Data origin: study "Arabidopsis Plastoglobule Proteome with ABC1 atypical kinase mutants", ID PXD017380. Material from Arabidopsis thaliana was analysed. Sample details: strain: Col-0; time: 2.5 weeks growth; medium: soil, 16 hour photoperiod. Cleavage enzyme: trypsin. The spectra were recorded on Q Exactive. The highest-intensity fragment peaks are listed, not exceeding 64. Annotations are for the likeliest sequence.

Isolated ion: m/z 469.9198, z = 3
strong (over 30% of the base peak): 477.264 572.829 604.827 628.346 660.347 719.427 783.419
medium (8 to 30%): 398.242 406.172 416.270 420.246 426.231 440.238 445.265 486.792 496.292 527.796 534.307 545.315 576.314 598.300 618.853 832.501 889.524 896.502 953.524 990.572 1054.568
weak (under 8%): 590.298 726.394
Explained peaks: y(4) (598.300) | y(5) +K (726.394) | y(6) +G (783.419) | y(7) +L (896.502) | y(8) +G (953.524) | y(8)++ (477.264) | y(9) +T (1054.568) | y(9)++ (527.796) | y(10)++ +P (576.314) | y(11)++ +G (604.827) | y(7)-CH4SO (832.501) | y(7)-NH3++ (440.238) | y(8)-CH4SO (889.524) | y(8)-CH4SO++ (445.265) | y(9)-CH4SO (990.572) | y(11)-CH4SO++ (572.829) | y(12)-NH3++ (660.347) | internal PTGLG (426.231)
Putative IDs:
1. AQGPTGLGKYLM(ox)R | confident
PTMs: oxidation on M12 | Molecular formula: C61H102N18O18S | Theoretical neutral mass: 1406.7340 Da | Matched intensity: 67% | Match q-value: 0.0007 | Precursor neutral mass: 1406.738 Da | Order not shown by the fragments: A1-Q2, Y10-R13